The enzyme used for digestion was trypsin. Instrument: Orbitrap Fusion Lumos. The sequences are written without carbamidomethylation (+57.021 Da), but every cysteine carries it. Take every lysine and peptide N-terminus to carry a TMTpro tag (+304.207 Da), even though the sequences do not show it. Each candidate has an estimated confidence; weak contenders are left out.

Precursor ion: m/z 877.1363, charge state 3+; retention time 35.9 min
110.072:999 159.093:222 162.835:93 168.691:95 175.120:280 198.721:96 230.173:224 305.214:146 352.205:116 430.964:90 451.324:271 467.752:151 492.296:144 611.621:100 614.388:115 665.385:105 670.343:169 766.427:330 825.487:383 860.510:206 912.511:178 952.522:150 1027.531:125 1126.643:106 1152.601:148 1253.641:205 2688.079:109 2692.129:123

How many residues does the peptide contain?
It contains 18 residues.

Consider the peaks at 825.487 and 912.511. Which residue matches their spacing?
Spacing 87.024 -> serine (S), residue mass 87.032.

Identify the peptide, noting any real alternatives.
TTTGTWAETHIVDSPNYK (firm)

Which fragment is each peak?
- immonium H, 110.072
- immonium W, 159.093
- whole tag, 305.214
- y1, 451.324
- y2, 614.388
- b4, 665.385
- b5, 766.427
- y4, 825.487
- y5, 912.511
- b6, 952.522
- y6, 1027.531
- b8, 1152.601
- b9, 1253.641